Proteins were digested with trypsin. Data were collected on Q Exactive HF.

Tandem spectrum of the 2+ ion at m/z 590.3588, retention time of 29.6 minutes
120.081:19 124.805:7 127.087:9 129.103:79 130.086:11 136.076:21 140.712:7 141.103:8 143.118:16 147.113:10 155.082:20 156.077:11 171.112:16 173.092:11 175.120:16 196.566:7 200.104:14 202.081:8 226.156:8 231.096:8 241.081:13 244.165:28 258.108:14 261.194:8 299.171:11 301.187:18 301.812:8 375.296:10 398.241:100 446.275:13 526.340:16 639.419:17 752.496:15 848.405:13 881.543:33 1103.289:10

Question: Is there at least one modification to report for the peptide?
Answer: No.

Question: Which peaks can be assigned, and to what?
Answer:
mz,ion
147.113,y(1) +K
244.165,y(2) +P
301.187,y(3) +G
398.241,y(4) +P
526.340,y(5) +K
639.419,y(6) +L
752.496,y(7) +I
881.543,y(8) +E
171.112,b(2) +VA
299.171,b(3) +Q
129.103,y(1)-H2O
130.086,y(1)-NH3
226.156,y(2)-H2O
143.118,a(2)
127.087,PG-CO internal
155.082,PG internal
200.104,AQ internal
258.108,QE internal

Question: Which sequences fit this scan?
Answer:
#1 VAQEILKPGPK [highly likely, 95%]

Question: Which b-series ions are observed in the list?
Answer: b2 and b3.

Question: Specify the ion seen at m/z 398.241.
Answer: Ion: y(4). m/z: 398.241. Corresponds to the last 4 residues (PGPK), charge 1+.

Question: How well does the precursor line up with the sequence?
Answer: The calculated m/z is 590.3584, so the error is +0.6 ppm.

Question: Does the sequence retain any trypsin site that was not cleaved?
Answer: Missed sites: 0.